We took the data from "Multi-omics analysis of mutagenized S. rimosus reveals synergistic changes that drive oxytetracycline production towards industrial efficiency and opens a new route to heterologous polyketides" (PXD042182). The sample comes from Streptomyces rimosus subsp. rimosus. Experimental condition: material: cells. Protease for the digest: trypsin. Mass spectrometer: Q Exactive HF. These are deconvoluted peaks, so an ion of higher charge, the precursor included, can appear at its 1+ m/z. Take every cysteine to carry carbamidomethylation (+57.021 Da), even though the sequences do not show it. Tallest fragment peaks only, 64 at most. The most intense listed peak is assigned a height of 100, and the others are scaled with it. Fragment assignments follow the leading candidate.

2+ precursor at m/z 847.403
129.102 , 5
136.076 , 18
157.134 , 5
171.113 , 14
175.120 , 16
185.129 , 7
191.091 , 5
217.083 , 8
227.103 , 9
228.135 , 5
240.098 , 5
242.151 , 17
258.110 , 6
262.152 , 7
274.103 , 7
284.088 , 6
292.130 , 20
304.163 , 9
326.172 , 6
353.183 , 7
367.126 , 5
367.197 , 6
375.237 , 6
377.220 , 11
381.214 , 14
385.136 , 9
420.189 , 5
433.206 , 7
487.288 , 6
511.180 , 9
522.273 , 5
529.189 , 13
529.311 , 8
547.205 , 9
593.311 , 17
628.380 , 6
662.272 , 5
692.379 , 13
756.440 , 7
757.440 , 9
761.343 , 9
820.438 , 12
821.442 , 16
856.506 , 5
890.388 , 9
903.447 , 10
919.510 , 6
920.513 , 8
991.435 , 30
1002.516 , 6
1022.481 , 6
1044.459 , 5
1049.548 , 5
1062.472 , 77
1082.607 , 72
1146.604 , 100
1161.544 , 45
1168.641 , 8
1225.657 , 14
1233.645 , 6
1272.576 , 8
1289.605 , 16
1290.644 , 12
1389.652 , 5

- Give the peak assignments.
  175.120 (y1), 304.163 (y2), 433.206 (y3), 662.272 (y5), 761.343 (y6), 890.388 (y7), 991.435 (y8), 1062.472 (y9), 1161.544 (y10), 1289.605 (y11), 171.113 (b2), 242.151 (b3), 1044.459 (y9-H2O), 1272.576 (y11-NH3), 292.130 (int(GAY)), 420.189 (int(GAYQ)), 136.076 (imm. Y)

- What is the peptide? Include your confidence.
  * IGAYQVATEVNDEER (confidence 99%)

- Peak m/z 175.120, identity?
  m/z 175.120, ion y1, the last residue (R), charge 1+.

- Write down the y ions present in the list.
  y1, y2, y3, y5, y6, y7, y8, y9, y10 and y11.

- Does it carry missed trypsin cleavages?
  Zero.